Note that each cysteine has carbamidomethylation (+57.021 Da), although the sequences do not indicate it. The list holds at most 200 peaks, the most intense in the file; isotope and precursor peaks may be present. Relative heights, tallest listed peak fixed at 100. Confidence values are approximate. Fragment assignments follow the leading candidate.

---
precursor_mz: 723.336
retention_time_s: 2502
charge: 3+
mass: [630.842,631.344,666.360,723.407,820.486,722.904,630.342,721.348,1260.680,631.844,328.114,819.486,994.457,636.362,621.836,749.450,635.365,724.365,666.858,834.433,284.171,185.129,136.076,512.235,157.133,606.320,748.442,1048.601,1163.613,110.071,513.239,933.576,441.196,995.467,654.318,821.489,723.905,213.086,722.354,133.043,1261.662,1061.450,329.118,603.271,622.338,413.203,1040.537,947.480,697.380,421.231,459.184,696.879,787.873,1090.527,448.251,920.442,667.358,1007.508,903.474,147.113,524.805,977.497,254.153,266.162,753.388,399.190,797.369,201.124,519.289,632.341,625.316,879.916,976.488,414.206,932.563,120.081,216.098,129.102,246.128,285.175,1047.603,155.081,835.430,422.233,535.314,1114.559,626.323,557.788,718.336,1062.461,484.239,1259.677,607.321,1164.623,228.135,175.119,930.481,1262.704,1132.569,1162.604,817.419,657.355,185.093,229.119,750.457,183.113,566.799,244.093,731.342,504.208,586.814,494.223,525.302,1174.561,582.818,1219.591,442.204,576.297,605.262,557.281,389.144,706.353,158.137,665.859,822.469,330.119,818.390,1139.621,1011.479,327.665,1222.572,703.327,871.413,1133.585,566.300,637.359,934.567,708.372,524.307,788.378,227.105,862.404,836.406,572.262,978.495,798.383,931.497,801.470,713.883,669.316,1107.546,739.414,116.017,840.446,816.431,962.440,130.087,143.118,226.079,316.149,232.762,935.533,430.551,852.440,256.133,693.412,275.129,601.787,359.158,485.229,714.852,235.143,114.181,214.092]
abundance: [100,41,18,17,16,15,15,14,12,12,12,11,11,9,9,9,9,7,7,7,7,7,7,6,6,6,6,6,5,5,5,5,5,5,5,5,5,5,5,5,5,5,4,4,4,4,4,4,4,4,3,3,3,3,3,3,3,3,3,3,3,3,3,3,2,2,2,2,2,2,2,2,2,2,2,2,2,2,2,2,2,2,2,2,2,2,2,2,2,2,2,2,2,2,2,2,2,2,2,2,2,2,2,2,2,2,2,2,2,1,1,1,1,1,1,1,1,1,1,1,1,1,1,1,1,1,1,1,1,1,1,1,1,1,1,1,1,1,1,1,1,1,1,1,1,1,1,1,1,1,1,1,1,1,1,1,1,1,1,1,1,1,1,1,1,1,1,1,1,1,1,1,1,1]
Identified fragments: 133.043 immonium C(cam), 175.119 y1, 448.251 y4, 504.208 b5, 519.289 y5, 603.271 b6, 606.320 y6, 607.321 y6 M+1, 703.327 y7-18, 721.348 y7, 722.354 y7 M+1, 731.342 y13-17^2+, 816.431 y8-18, 834.433 y8, 835.430 y8 M+1, 994.457 y9, 995.467 y9 M+1, 1061.450 b10, 1062.461 b10 M+1, 1090.527 y10-17, 1107.546 y10, 1222.572 y11
Sequences that fit:
1. MGSDLVSQQDICIDSASSVR: very likely, 90%
Modifications: only the fixed ones
Molecular formula: C86H146N26O35S2
Calculated mass: 2166.9885 Da
Bonds covered: 11 of 19
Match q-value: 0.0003
Protein's organism: Homo sapiens
Stretches of unproven order: M1-L5, S7-Q9, S17-V19

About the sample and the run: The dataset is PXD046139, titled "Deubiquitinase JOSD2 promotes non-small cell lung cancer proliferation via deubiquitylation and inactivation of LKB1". Sample species: Homo sapiens. Sample details: material: cell lysate affinity pull-down. Digestion enzyme: trypsin. Acquired on Q Exactive Plus with HCD.